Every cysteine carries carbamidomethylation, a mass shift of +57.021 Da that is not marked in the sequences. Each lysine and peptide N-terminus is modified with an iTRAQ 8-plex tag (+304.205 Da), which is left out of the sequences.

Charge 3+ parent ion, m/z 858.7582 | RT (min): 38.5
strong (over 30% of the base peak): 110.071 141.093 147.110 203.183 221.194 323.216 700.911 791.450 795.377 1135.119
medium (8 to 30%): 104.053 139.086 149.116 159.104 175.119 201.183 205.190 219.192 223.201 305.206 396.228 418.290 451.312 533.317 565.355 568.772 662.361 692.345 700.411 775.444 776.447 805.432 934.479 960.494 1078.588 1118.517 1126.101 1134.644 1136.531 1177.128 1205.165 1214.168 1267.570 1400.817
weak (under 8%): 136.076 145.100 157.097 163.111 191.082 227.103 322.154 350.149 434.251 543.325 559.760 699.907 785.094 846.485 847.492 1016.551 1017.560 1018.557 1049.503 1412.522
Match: GQSDIEDSM[+15.9949]ICAGVPEGGK, probable, 90%
Elemental formula: C92[13C]14H176N28[15N]2O39S2
Share of listed intensity explained: 17%
Bonds covered: 9 of 18
Observed mass: 2573.253 Da
Termini: one end was not made by the enzyme
What each peak is: immonium M = 104.053, y5²⁺ = 396.228, y1 = 451.312, y3 = 565.355, b4 = 692.345, y5 = 791.450, b5 = 805.432, b6 = 934.479, y8 = 1018.557, b7 = 1049.503, b8-H2O = 1118.517, b8 = 1136.531

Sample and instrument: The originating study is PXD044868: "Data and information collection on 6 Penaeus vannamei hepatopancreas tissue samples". The analysed material came from Penaeus vannamei. Experimental condition: material: hepatopancreas; treatment: white spot syndrome virus infection; time: 12 h post infection. Protease for the digest: trypsin. The instrument used was Q Exactive HF.